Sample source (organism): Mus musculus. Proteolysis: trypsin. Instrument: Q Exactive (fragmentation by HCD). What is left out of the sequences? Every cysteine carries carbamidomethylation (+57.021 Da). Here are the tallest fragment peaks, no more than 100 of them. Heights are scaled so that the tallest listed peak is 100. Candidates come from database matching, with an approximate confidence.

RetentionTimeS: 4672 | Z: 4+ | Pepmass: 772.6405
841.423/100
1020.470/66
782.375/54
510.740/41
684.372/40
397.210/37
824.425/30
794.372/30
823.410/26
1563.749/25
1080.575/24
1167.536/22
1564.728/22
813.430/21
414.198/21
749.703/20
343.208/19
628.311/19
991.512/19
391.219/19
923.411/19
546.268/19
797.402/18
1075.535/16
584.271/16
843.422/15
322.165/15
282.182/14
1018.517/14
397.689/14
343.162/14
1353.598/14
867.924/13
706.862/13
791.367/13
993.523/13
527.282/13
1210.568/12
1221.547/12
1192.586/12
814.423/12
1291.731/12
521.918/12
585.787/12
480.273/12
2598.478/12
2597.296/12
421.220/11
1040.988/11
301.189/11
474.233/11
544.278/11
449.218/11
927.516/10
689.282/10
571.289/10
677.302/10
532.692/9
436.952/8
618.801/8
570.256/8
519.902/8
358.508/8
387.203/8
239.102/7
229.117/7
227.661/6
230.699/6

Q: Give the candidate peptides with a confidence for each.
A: YREPPPTPPGYVGIPIADFPEGPCHPAR
Estimated confidence: confident, 99%

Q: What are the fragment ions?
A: 282.18 = int PIA, 322.17 = b5²⁺, 343.21 = y3, 397.21 = int PIAD, 397.69 = y7²⁺, 421.22 = b7²⁺, 449.22 = b3, 474.23 = int PGYVG, 480.27 = y4, 510.74 = y9²⁺, 521.92 = y14³⁺, 544.28 = int PIADF, 546.27 = b4, 571.29 = int PPGYVG, 584.27 = y10²⁺, 628.31 = b11²⁺, 677.30 = y12²⁺, 749.70 = y21³⁺, 782.38 = y14²⁺, 794.37 = y7, 813.43 = a7, 823.41 = b7-H2O, 841.42 = b7, 923.41 = y8, 1018.52 = b9-NH3, 1020.47 = y9, 1075.54 = y20²⁺, 1167.54 = y10, 1353.60 = y12, 1563.75 = y14